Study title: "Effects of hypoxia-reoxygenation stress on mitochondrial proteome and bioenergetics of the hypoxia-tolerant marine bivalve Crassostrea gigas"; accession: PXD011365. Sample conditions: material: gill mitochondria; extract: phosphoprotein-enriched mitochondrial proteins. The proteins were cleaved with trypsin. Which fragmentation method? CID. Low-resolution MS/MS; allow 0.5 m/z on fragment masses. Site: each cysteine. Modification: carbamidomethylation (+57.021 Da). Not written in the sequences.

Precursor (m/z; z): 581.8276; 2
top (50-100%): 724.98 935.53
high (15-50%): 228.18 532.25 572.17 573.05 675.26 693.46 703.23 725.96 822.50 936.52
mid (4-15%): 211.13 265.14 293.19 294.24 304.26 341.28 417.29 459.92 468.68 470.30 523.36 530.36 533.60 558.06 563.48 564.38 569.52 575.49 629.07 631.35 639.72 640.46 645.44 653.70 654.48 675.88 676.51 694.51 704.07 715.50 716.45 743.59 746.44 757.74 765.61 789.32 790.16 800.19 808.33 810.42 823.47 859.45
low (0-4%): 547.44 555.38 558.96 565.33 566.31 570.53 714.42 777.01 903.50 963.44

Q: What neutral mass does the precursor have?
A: The m/z less the proton mass (1.00728), all multiplied by 2, is 1161.641 Da.

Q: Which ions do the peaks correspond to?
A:
304.26	y2 +ER
417.29	y3 +L
530.36	y4 +I
693.46	y5 +Y
822.50	y6 +E
935.53	y7 +L
532.25	y8(2+) +Q
228.18	b2 +VQ
341.28	b3 +L
470.30	b4 +E
746.44	b6 +YI
859.45	b7 +L
211.13	b2-NH3
573.05	precursor-H2O(2+)
694.51	y5 isotope
823.47	y6 isotope
936.52	y7 isotope

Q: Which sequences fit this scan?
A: VQLEYILER
Est. probability: 99%

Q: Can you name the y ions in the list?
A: y2, y3, y4, y5, y6, y7 and y8.

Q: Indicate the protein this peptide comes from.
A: ATP-binding cassette sub-family D member 3 (CGI_10003984, K1Q8P4), residues 548 to 556 (shared; other genes: 2).